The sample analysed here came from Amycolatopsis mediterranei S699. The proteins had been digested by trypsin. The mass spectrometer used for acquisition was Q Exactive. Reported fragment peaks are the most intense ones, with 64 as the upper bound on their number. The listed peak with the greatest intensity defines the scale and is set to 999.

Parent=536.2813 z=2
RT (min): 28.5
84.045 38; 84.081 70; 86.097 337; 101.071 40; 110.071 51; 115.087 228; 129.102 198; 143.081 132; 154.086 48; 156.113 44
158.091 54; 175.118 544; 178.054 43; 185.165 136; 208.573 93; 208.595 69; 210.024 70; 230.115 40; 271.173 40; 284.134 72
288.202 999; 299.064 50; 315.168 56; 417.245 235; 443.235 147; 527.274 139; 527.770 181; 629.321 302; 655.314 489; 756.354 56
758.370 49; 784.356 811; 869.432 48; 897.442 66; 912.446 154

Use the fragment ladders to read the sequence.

The 2+ precursor ion, m/z 536.2813, has neutral mass 1070.548 Da.

y series | from C-terminus | start H2O + H+ (19.018):
y1 175.118: +156.100 = R
y2 288.202: +113.084 = L/I
y3 417.245: +129.043 = E
y5 629.321: +212.076 = a gap that may be D + P (this step gives no order)
Difference between MH+ and the last y ion: 442.23 = a gap of unknown composition

b series | from N-terminus | start H+ (1.007):
b2 143.081: +142.074 = possibly A + A
b3 230.115: +87.034 = S
b5 443.235: +213.120 = a gap that may be G + R, or N + V (this step gives no order)
b7 655.314: +212.079 = a gap that may be D + P (this step gives no order)
b8 784.356: +129.042 = E
b9 897.442: +113.086 = L/I
Remainder from the last b ion to MH+ minus water: 156.10 = R

Together the steps give [142.074 Da]S[213.120 Da][212.079 Da]ELR, with each open stretch written as its mass. Each L may be isoleucine.

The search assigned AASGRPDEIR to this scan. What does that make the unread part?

142.074 = AA (calculated 142.074)
213.120 = GR (calculated 213.123)
212.079 = PD (calculated 212.080)
Whole peptide: calculated 1070.547 Da, measured 1070.548.

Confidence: very high
Marked peaks: imm(E-H2O) 84.045; imm(L/I) 86.097; a2 115.087; b2 143.081; y1-NH3 158.091; y1 175.118; b3 230.115; y2-NH3 271.173; y2 288.202; y5++ 315.168; y3 417.245; b5 443.235; prec-H2O++ 527.274; prec-NH3++ 527.770; y5 629.321; b7 655.314; b8 784.356; b9 897.442; y8-NH3 912.446